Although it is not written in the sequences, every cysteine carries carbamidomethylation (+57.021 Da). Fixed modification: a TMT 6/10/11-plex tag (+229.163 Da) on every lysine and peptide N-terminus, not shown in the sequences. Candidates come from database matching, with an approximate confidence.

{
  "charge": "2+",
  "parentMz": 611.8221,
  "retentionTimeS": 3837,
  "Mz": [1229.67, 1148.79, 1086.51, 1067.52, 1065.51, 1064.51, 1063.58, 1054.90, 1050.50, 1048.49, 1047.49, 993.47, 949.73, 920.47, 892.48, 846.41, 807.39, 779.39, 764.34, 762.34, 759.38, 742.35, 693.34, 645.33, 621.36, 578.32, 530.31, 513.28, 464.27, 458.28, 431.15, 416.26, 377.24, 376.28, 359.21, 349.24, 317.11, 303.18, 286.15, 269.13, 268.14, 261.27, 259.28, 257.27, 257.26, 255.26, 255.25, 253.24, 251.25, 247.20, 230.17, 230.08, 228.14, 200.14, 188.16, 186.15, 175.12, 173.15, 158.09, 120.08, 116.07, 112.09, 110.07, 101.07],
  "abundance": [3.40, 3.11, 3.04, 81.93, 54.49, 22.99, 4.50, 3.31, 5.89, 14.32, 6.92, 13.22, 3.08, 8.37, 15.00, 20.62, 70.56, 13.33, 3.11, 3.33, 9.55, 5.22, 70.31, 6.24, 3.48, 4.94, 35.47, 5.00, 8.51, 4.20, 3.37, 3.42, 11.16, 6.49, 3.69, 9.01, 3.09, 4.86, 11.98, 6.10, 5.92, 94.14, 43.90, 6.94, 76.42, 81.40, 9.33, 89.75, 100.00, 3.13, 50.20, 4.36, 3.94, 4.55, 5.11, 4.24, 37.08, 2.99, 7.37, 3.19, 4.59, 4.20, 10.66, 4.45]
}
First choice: FSNDNIQR (almost certain)
Calculated monoisotopic mass: 1221.6305 Da | Mass error: -0.7 ppm | Explained intensity: 35% | Cleavages seen: 7 of 7 | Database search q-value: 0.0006 | From protein: Tektin (MGAL_10B026084, A0A8B6GHQ1) | Protein positions: 355-362 | Measured neutral mass: 1221.630 Da | Residues whose order the peaks leave open: none
Assignments: 807.39 (b5+); 693.34 (b4+); 230.17 (tag ion); 175.12 (y1+); 530.31 (y4+); 846.41 (y7+); 892.48 (a6+); 779.39 (a5+); 286.15 (y2-NH3+); 377.24 (b1+); 759.38 (y6+); 349.24 (a1+); 464.27 (b2+); 920.47 (b6+); 158.09 (y1-NH3+); 645.33 (y5+); 742.35 (y6-NH3+); 513.28 (y4-NH3+); 578.32 (b3+); 303.18 (y2+); 101.07 (imm(Q)); 112.09 (imm(R-NH3)); 416.26 (y3+); 431.15 (int SNDN); 120.08 (imm(F)); 317.11 (int SND)

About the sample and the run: This one is from Mytilus galloprovincialis. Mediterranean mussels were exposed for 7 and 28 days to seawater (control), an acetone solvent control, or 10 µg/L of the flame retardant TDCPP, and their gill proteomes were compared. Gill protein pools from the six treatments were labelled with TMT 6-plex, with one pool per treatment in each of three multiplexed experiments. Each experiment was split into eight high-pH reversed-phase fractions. Sample conditions: run type: fraction series; material: gills; mixed conditions: control, solvent control (acetone) and TDCPP 10 µg/L at 7 and 28 days; extract: high pH reversed-phase peptide fraction; fraction: fraction 3. Digestion was done with trypsin. Spectra were acquired on LTQ Orbitrap Elite.